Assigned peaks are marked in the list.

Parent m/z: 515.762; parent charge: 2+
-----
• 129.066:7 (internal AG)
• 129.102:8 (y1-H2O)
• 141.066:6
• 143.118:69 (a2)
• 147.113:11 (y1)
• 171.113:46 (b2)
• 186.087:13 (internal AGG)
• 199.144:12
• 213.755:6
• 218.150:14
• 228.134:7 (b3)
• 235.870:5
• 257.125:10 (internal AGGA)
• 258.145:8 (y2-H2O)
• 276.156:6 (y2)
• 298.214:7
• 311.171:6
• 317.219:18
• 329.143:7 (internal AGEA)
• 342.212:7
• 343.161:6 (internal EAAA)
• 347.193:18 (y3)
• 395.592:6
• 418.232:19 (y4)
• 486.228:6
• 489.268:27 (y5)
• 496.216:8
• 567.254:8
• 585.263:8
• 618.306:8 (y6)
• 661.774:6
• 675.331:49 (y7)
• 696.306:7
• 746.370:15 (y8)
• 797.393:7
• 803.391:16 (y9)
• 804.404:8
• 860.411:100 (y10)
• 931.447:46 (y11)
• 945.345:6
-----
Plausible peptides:
1. VAGGAGEAAAEK (99%)
Molecular formula: C42H71N13O17
Calculated mass: 1029.5091 Da
Share of listed intensity explained: 77%
Bonds covered: 11 of 11
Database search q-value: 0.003
Precursor neutral mass: 1029.509 Da
Cleavage: one end was not made by the enzyme
Order taken from the database: none

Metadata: Proteins were cut into peptides with trypsin. Instrument: Q Exactive HF; fragmentation: HCD.